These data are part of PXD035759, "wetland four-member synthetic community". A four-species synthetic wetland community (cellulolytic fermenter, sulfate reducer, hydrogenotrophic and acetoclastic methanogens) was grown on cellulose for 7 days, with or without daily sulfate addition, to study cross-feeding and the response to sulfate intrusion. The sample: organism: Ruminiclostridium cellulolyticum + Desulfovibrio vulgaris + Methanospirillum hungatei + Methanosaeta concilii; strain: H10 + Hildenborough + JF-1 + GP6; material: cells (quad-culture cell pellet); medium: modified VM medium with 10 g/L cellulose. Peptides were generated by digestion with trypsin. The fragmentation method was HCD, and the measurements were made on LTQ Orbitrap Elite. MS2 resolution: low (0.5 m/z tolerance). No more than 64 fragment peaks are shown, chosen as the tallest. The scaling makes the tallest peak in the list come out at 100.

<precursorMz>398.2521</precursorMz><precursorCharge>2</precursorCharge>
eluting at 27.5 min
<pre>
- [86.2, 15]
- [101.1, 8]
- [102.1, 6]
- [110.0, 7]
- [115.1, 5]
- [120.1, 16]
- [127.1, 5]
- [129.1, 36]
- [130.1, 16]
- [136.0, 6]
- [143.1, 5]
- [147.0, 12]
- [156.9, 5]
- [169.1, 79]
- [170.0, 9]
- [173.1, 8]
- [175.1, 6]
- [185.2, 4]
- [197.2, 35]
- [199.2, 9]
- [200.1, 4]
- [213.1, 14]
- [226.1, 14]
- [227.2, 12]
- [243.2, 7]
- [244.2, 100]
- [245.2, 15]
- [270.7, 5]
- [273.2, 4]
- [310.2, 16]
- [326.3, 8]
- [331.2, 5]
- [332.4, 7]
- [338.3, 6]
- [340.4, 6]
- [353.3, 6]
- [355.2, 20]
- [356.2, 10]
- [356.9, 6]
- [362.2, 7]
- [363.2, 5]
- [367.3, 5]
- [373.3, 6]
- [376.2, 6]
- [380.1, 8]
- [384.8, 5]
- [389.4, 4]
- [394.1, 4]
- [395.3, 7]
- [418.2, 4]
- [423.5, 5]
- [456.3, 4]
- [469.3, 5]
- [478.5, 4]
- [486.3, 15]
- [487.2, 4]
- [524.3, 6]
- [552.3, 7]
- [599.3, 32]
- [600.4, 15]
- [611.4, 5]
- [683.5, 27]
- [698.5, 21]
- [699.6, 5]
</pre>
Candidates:
  PVIIEPK - confident, 99%
Calculated monoisotopic mass: 794.4902 Da
Matched intensity: 58%
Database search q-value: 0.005
Stretches of unproven order: none
Matched peaks:
ion	m/z
imm L/I	86.2
y1-H2O	129.1
y1	147.0
a2	169.1
b2	197.2
y2-H2O	226.1
y2	244.2
b3	310.2
y3-H2O	355.2
y3	373.3
a4	395.3
y4-NH3	469.3
y4	486.3
y4 isotope	487.2
a5	524.3
b5	552.3
y5	599.3
y5 isotope	600.4
y6	698.5
y6 isotope	699.6